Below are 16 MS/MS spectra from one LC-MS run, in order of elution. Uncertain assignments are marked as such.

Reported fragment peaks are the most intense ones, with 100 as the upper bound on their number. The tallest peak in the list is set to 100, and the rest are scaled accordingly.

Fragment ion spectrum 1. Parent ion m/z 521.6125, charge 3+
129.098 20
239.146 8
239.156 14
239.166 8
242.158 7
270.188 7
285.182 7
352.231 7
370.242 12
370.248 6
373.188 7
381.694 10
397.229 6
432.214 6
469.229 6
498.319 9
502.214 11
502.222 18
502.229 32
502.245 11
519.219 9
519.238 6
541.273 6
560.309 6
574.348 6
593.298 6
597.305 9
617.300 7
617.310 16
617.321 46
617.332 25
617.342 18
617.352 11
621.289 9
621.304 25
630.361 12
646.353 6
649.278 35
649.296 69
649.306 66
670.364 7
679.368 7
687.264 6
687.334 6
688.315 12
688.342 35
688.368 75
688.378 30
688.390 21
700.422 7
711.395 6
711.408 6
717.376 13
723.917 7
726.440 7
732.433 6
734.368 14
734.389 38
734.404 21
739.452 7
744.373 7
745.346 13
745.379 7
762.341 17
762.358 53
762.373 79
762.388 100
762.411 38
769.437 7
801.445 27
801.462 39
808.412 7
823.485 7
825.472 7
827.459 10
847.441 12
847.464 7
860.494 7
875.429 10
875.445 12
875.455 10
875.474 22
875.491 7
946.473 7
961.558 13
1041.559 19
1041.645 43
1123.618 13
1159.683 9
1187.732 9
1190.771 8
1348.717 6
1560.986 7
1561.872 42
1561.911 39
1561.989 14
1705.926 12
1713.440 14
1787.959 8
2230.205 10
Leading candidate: RSEEFLIAGKLQDG
Chance of being right: 99%
PTMs: none
Intensity explained: 27%
Cleavages seen: 8 of 13
Measured neutral mass: 1561.816 Da
Fragment annotation: y4 (432.214), y5 +K (560.309), y6 +G (617.321), y7 +A (688.368), y8 +I (801.445), b3 +RSE (373.188), b4 +E (502.229), b5 +F (649.296), b6 +L (762.373), b6++ (381.694), b7 +I (875.455), y7-H2O (670.364), b6-H2O (744.373), b6-NH3 (745.346), a5 (621.304), a6 (734.389), int. KLQ (370.248)

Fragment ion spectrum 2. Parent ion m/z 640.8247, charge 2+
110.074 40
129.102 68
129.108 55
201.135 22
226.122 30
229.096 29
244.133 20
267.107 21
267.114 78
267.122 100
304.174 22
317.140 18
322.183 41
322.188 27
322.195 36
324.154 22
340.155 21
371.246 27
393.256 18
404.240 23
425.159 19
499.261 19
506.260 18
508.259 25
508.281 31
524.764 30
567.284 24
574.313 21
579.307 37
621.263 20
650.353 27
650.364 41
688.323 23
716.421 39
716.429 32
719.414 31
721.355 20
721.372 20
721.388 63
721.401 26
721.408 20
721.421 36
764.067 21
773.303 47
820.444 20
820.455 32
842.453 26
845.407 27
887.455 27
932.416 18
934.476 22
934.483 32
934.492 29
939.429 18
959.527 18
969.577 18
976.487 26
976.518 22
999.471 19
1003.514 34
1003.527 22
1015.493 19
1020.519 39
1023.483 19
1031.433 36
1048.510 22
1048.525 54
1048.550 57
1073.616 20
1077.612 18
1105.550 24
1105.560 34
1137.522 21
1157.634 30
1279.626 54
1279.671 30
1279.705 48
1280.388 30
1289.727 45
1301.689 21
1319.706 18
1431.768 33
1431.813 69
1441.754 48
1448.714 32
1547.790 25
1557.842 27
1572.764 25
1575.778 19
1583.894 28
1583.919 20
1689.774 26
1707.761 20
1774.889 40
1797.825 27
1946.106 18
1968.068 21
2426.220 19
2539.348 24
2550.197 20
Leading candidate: ALHWAAAVNNVD
Chance of being right: 90%
PTMs: none
Intensity explained: 12%
Cleavages seen: 9 of 11
Measured neutral mass: 1279.635 Da
Fragment annotation: b3 +ALH (322.188), b4 +W (508.259), b5 +A (579.307), b6 +A (650.353), b7 +A (721.372), b8 +V (820.444), b9 +N (934.492), b10 +N (1048.525), b10++ (524.764), b11++ +V (574.313), b3-H2O (304.174), imm. H (110.074)

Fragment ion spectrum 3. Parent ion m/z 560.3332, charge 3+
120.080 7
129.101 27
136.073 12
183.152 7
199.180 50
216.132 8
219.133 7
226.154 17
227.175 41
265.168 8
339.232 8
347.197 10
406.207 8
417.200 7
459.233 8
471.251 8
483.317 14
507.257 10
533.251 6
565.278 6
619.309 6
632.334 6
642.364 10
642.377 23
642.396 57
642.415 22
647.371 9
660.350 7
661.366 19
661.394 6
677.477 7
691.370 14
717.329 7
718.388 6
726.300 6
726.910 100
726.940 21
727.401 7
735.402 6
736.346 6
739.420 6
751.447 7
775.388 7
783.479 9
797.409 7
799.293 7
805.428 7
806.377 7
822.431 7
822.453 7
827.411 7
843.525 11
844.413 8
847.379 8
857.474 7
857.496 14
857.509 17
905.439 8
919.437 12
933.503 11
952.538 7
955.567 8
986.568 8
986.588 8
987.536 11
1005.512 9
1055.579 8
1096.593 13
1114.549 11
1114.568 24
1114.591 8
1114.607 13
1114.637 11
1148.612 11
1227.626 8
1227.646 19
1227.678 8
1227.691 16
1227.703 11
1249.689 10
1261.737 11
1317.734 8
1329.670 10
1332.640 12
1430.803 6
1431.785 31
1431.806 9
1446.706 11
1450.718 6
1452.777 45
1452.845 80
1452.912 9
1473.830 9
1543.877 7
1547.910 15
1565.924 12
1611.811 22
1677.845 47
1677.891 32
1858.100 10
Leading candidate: ILPKIQESQPRSGLL
Chance of being right: 85%
PTMs: none
Intensity explained: 28%
Cleavages seen: 7 of 14
Measured neutral mass: 1677.978 Da
Fragment annotation: y6 (642.396), y8 +SQ (857.474), y10 +QE (1114.591), y11 +I (1227.678), y13 +PK (1452.845), y13++ (726.910), y14 +L (1565.924), b2 +IL (227.175), b14 (1547.910), y10-H2O (1096.593), y13-NH3++ (718.388), a2 (199.180)

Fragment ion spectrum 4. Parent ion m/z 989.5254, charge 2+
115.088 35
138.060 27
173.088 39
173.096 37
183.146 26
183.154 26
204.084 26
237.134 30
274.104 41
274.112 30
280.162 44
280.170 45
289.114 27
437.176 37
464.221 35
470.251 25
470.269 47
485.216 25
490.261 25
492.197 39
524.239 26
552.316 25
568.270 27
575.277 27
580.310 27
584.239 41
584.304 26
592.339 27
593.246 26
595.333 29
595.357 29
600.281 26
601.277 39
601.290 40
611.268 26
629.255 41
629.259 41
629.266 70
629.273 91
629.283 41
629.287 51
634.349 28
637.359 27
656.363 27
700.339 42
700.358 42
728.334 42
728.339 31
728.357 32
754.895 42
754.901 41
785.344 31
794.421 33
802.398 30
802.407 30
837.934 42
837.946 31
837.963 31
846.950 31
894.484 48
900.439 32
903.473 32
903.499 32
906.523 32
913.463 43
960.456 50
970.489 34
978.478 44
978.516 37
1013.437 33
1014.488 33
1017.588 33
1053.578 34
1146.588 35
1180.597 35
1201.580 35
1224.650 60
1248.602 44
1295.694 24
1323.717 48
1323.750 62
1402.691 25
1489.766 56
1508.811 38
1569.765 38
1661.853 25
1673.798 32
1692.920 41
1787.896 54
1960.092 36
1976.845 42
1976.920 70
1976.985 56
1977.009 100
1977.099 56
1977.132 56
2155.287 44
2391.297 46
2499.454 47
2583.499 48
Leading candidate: SGEAFHVGKTPIVGQPSIPG
Chance of being right: 99%
PTMs: none
Intensity explained: 21%
Cleavages seen: 11 of 19
Measured neutral mass: 1977.036 Da
Fragment annotation: y5 (470.269), b3 +SGE (274.104), b6 +AFH (629.266), b7 +V (728.334), b8 +G (785.344), b9 +K (913.463), b10 +T (1014.488), b12 +PI (1224.650), b13 +V (1323.717), b15 +GQ (1508.811), b15++ (754.895), b17++ +PS (846.950), b18++ +I (903.473), y6-H2O (580.310), b6-H2O (611.268), b16-H2O++ (794.421), b17-H2O++ (837.934), b18-H2O++ (894.484), a6 (601.277), a7 (700.339)

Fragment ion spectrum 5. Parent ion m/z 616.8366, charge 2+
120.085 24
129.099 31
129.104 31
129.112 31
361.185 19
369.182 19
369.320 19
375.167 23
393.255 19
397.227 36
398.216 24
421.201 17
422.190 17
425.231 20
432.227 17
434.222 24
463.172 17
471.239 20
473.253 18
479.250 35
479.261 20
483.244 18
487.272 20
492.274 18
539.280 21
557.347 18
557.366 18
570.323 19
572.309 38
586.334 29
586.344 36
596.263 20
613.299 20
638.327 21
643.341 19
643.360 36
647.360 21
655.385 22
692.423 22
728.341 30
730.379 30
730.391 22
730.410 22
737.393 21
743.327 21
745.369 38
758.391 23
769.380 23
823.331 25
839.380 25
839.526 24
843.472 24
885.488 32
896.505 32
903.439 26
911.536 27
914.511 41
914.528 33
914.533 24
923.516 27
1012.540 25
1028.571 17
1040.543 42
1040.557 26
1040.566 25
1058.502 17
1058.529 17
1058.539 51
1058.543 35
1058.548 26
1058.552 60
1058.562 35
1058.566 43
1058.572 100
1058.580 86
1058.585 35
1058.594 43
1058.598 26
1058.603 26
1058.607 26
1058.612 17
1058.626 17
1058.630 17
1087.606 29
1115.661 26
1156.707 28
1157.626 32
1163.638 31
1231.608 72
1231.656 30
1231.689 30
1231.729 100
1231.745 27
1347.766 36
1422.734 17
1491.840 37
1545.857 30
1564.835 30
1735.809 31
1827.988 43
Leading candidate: KTAWVGSLASGVG
Chance of being right: 90%
PTMs: none
Intensity explained: 13%
Cleavages seen: 8 of 12
Measured neutral mass: 1231.659 Da
Fragment annotation: b4 (487.272), b5 +V (586.334), b6 +G (643.360), b7 +S (730.391), b8 +L (843.472), b9 +A (914.511), b11 +SG (1058.562), b12 +V (1157.626), y7-H2O (572.309), b9-H2O (896.505), b10-H2O++ (492.274), b11-H2O (1040.557), b12-H2O++ (570.323)

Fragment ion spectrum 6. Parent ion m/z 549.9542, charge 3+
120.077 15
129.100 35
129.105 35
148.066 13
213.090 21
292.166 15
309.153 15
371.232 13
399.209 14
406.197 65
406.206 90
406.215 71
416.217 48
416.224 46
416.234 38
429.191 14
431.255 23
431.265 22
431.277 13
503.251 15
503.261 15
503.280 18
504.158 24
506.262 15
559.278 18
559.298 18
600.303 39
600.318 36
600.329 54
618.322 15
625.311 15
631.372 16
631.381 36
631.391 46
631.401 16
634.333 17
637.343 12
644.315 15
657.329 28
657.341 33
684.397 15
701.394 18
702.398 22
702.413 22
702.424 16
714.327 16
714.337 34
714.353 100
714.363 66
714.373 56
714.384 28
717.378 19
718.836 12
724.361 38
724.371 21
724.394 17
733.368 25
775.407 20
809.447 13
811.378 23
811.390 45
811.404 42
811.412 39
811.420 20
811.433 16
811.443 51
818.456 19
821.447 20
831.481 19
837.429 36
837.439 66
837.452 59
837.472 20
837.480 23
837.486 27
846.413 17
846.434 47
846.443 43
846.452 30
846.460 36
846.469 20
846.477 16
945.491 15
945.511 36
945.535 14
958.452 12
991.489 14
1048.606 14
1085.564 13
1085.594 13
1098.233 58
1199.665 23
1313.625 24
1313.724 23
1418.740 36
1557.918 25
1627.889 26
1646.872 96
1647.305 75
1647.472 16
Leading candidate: VDYKAFIPGGPSPGSR
Chance of being right: 99%
PTMs: none
Intensity explained: 17%
Cleavages seen: 9 of 15
Measured neutral mass: 1646.841 Da
Fragment annotation: y4 (416.224), y5 +S (503.261), y6 +P (600.303), y7 +G (657.329), y8 +G (714.353), y9 +P (811.404), y9++ (406.206), y14++ (717.378), b4 (506.262), b6 +AF (724.371), b7 +I (837.452), b5-H2O (559.278)

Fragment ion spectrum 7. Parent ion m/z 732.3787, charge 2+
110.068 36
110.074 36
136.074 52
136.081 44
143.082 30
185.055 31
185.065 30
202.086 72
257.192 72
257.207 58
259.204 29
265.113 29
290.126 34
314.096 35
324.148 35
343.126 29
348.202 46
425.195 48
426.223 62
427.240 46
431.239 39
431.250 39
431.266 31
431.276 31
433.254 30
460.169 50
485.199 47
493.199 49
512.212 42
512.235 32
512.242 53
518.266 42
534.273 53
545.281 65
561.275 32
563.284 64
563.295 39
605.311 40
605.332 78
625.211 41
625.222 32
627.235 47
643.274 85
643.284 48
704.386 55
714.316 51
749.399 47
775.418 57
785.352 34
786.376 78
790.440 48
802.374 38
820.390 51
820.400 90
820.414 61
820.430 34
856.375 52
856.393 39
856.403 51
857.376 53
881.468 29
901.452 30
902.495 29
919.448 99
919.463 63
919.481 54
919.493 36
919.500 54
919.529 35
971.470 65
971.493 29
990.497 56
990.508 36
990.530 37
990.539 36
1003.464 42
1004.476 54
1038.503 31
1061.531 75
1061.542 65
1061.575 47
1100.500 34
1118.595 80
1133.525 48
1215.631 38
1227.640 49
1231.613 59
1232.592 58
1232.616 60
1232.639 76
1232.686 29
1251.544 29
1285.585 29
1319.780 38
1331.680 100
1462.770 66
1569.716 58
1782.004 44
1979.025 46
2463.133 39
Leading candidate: NTPLHWAVAAGNVN
Chance of being right: 90%
PTMs: none
Intensity explained: 15%
Cleavages seen: 9 of 13
Measured neutral mass: 1462.743 Da
Fragment annotation: y9 (901.452), y10 +H (1038.503), b5 (563.295), b7 +WA (820.414), b8 +V (919.481), b9 +A (990.508), b10 +A (1061.542), b11 +G (1118.595), b12 +N (1232.616), b13 +V (1331.680), y12-NH3 (1231.613), b5-H2O (545.281), imm. H (110.074)

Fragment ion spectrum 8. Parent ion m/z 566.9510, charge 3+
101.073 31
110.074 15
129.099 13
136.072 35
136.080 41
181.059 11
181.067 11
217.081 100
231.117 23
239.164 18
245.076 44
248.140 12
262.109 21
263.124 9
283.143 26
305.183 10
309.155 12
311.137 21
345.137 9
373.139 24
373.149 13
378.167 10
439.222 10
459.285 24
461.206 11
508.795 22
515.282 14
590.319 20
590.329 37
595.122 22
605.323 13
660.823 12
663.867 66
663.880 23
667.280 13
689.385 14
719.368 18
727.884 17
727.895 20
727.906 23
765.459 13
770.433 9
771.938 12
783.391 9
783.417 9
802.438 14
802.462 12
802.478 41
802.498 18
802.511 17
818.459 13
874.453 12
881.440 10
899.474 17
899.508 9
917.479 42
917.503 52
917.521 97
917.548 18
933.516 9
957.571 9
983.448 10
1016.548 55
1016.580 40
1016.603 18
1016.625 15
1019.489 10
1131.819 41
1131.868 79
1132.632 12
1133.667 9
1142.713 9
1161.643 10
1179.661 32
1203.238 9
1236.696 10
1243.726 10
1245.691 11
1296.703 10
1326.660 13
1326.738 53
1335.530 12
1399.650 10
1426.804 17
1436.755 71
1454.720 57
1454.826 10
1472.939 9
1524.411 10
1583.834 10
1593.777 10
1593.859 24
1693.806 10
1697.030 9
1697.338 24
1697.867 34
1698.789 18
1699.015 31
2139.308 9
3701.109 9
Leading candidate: DEQFYVDLGRKETV
Chance of being right: 99%
PTMs: none
Intensity explained: 27%
Cleavages seen: 8 of 13
Measured neutral mass: 1697.831 Da
Fragment annotation: y6 (689.385), y7 +L (802.478), y8 +D (917.503), y9 +V (1016.580), y9++ (508.795), y10++ +Y (590.319), y11++ +F (663.867), y12++ +Q (727.884), y13 +E (1583.834), b2 +DE (245.076), b3 +Q (373.139), y8-H2O (899.508), y10-H2O (1161.643), y12-H2O (1436.755), y12-NH3++ (719.368), y13-H2O++ (783.391), a2 (217.081), a3 (345.137), int. YVD (378.167)

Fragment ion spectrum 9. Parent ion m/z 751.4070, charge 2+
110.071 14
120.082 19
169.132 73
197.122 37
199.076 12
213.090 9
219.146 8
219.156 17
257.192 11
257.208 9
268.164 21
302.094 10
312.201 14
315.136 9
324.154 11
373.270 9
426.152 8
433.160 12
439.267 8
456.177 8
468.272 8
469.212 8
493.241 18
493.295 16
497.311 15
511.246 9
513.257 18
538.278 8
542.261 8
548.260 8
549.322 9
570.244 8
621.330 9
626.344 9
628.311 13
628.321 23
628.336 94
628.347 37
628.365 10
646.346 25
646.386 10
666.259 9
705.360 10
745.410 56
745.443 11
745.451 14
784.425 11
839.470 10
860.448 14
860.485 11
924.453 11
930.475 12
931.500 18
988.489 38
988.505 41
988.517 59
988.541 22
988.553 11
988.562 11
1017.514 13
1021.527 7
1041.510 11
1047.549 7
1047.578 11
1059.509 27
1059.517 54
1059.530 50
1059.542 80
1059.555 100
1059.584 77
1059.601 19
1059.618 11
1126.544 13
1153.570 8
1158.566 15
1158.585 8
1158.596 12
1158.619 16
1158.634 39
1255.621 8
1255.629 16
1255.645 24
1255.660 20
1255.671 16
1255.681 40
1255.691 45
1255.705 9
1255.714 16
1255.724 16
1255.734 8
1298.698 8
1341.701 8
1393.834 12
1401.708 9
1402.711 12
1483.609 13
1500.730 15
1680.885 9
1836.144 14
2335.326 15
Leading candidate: VFPVAGADVQTLRE
Chance of being right: 99%
PTMs: none
Intensity explained: 22%
Cleavages seen: 9 of 13
Measured neutral mass: 1500.799 Da
Fragment annotation: y5 (646.346), y6 +V (745.410), y7 +D (860.448), y8 +A (931.500), y9 +G (988.505), y10 +A (1059.542), y11 +V (1158.619), y12 +P (1255.660), y12++ (628.336), y13 +F (1402.711), a2 (219.146), int. PVA (268.164), imm. F (120.082)

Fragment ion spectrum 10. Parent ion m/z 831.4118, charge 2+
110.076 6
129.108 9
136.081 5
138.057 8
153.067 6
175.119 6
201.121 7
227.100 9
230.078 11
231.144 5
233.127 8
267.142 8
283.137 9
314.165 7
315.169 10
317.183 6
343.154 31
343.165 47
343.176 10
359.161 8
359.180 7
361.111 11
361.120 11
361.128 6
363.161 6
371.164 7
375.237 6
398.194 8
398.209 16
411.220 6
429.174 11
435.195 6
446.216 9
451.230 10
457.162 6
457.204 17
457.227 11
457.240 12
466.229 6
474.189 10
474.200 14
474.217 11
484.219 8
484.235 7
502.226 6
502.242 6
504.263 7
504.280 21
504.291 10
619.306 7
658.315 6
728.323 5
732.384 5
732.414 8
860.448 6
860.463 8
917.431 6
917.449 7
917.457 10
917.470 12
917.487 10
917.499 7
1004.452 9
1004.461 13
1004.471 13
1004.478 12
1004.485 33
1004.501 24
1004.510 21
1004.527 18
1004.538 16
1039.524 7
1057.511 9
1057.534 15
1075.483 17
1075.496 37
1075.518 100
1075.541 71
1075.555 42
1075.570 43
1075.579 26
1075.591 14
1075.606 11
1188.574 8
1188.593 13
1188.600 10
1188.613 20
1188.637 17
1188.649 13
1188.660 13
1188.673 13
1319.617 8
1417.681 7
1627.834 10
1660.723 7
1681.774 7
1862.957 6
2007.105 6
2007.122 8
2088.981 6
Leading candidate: LDNMIASGQLDESIR
Chance of being right: 99%
PTMs: none
Intensity explained: 22%
Cleavages seen: 11 of 14
Measured neutral mass: 1660.809 Da
Fragment annotation: y1 +R (175.119), y3 +SI (375.237), y4 +E (504.280), y5 +D (619.306), y6 +L (732.384), y7 +Q (860.448), y8 +G (917.470), y9 +S (1004.501), y10 +A (1075.541), y11 +I (1188.613), b3 +LDN (343.165), b4 +M (474.200), b6 +IA (658.315), y10-H2O (1057.534), b7-NH3 (728.323), a2 (201.121), a3 (315.169), int. DNM (361.120)

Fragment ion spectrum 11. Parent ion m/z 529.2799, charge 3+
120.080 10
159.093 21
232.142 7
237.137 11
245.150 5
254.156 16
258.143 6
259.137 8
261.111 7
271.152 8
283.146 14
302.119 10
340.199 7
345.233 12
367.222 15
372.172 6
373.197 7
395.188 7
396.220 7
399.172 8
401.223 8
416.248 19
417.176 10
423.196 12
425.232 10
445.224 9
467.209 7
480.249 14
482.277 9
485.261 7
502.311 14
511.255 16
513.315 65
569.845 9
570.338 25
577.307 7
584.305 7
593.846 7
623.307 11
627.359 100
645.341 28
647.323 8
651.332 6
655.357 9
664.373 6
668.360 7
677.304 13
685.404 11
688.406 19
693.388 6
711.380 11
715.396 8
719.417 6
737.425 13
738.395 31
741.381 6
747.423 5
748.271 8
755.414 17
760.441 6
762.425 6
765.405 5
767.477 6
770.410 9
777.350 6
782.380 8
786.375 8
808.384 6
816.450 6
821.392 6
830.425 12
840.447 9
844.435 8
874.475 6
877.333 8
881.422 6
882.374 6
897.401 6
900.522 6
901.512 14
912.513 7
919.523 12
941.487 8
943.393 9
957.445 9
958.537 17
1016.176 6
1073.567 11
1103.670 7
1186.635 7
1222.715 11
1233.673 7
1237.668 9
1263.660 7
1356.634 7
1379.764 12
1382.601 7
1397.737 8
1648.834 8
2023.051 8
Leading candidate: DPRLYWQGGPALGR
Chance of being right: 99%
PTMs: none
Intensity explained: 30%
Cleavages seen: 7 of 13
Measured neutral mass: 1584.818 Da
Fragment annotation: y2 +GR (232.142), y5 +PAL (513.315), y6 +G (570.338), y7 +G (627.359), y8 +Q (755.414), y9 +W (941.487), b4 (482.277), b5 +Y (645.341), b7++ +WQ (480.249), y8-NH3 (738.395), imm. W (159.093)

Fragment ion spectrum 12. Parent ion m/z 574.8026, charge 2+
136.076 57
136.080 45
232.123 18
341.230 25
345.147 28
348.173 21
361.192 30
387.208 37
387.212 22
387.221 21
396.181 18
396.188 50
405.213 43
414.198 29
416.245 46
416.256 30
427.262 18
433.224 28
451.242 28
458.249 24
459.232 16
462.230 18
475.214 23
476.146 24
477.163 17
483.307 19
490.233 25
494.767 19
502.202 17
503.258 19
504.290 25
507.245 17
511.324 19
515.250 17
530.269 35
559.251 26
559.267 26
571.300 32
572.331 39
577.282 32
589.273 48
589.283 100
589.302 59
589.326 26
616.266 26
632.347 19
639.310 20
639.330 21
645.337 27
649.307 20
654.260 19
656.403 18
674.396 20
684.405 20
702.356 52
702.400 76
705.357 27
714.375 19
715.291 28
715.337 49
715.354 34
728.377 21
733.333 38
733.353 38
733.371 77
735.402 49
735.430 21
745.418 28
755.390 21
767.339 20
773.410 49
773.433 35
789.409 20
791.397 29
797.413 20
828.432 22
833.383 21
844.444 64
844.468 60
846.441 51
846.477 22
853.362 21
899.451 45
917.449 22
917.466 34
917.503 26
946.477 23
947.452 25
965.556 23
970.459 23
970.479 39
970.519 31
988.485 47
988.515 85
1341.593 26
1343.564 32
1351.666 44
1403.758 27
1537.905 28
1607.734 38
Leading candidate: GSPTAYGVIAAAA
Chance of being right: 95%
PTMs: none
Intensity explained: 21%
Cleavages seen: 6 of 12
Measured neutral mass: 1147.591 Da
Fragment annotation: y5 (416.245), y7 +GV (572.331), y8 +Y (735.402), b5 (414.198), b8 +YGV (733.353), b9 +I (846.441), b10 +A (917.466), b11 +A (988.515), b5-H2O (396.188), b6-H2O (559.251), b7-H2O (616.266), b8-H2O (715.337), b9-H2O (828.432), b10-H2O (899.451), a8 (705.357), imm. Y (136.076)

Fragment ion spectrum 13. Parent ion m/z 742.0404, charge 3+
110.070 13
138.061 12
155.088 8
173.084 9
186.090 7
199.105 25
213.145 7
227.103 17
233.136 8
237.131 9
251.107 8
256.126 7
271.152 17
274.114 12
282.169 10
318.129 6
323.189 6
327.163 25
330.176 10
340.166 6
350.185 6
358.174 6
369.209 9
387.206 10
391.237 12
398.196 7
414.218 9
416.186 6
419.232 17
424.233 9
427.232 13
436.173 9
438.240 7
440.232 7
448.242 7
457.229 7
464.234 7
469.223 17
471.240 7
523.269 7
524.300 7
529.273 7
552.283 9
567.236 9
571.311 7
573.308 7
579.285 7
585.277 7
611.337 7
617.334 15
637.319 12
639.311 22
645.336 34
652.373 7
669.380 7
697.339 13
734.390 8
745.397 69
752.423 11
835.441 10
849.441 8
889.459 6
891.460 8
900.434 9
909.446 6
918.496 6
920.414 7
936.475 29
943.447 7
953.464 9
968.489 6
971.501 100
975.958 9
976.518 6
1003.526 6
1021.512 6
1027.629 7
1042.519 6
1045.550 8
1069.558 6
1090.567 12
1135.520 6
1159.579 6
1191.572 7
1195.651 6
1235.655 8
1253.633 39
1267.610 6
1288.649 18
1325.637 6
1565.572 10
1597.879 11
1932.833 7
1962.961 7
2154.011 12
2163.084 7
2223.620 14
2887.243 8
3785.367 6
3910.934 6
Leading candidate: SPPPPYPVTPGYPEPALHPGPG
Chance of being right: 90%
PTMs: none
Intensity explained: 35%
Cleavages seen: 9 of 21
Measured neutral mass: 2223.099 Da
Fragment annotation: y4 (327.163), y5 +H (464.234), y8 +PAL (745.397), y10 +PE (971.501), y12 +GY (1191.572), y13 +P (1288.649), b6 (639.311), b8 +PV (835.441), b9 +T (936.475), b11 +PG (1090.567), b12 +Y (1253.633), b9-H2O (918.496), int. PPPPY (552.283), int. PEPALH (645.336), imm. H (110.070)

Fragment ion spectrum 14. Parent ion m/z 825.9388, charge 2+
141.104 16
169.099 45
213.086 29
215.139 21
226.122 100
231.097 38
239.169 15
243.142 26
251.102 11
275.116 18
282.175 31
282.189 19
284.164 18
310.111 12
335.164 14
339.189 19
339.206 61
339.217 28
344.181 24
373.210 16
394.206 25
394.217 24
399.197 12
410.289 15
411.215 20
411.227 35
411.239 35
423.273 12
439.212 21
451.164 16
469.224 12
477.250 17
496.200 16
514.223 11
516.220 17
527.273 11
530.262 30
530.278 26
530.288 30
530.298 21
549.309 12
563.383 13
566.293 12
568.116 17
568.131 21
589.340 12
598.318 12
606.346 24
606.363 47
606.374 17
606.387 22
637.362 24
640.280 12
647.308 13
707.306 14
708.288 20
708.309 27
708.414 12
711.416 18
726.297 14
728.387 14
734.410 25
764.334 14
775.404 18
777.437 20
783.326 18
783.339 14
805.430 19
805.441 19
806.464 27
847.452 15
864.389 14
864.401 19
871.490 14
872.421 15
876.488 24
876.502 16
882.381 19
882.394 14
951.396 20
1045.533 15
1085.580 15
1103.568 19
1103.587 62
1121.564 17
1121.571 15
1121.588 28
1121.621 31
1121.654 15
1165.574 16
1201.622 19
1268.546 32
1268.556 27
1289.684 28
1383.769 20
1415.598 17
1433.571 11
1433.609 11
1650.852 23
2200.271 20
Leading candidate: PAPQIVQAASSAPALET
Chance of being right: 99%
PTMs: none
Intensity explained: 23%
Cleavages seen: 8 of 16
Measured neutral mass: 1649.863 Da
Fragment annotation: y5 (530.278), y11 (1045.533), b2 +PA (169.099), b4 +PQ (394.206), b6 +IV (606.363), b7 +Q (734.410), b8 +A (805.441), b9 +A (876.488), b12 +SSA (1121.588), b14 +PA (1289.684), y2-H2O (231.097), y3-H2O (344.181), b6-NH3 (589.340), b12-H2O (1103.587), b13-NH3 (1201.622), a2 (141.104), prec (1650.852), int. PQIVQA (637.362)

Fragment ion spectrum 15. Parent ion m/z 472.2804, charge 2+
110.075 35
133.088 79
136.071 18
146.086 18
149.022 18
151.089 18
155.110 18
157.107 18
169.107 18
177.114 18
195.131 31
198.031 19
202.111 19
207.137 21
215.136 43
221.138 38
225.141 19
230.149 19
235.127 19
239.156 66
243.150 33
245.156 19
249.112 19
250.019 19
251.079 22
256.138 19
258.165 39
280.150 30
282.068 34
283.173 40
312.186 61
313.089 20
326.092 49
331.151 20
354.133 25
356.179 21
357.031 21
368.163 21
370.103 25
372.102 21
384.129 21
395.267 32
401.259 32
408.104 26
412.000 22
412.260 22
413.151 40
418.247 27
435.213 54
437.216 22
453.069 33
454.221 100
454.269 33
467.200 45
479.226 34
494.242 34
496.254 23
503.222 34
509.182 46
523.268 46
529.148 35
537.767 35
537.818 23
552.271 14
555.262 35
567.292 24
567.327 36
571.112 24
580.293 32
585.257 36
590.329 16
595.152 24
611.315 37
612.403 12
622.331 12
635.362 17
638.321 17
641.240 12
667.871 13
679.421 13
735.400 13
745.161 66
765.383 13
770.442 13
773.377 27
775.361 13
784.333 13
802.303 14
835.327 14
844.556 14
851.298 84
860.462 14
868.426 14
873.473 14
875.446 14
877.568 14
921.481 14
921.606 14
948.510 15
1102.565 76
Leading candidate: unassigned
Measured neutral mass: 942.546 Da

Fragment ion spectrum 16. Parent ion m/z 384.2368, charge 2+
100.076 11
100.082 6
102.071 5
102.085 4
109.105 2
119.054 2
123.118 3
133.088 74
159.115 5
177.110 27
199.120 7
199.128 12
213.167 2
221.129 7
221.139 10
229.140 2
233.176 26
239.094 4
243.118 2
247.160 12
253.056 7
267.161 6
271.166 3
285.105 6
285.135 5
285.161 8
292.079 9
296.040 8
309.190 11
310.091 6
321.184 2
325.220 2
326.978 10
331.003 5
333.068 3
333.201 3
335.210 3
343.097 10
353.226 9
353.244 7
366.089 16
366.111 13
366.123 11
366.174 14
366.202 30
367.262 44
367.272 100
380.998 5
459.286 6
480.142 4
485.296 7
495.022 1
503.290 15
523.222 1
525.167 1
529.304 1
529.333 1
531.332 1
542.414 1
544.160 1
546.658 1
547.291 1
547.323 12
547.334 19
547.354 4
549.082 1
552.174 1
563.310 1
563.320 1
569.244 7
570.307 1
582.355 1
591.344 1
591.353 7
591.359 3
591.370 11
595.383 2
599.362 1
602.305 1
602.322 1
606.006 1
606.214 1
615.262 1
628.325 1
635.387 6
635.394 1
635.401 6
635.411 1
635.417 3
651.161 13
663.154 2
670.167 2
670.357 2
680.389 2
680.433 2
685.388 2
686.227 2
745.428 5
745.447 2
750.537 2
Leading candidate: no confident match
Measured neutral mass: 766.459 Da

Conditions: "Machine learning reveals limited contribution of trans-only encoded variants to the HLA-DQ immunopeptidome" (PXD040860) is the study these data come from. The sample material stems from Homo sapiens. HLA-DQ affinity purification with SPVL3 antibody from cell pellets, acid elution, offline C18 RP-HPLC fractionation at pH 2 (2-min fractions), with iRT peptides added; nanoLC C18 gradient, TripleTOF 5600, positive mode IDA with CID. Experimental condition: run type: fraction series; strain: IHW09043; material: HLA-homozygous B lymphoblastoid cells; medium: RPMI with 15% fetal bovine serum and sodium pyruvate; extract: HLA-DQ-bound peptides (SPVL3 antibody affinity eluate); fraction: RP-HPLC fraction 21. The spectra come from peptides that were not subjected to protease digestion. The mass spectrometer was TripleTOF 5600.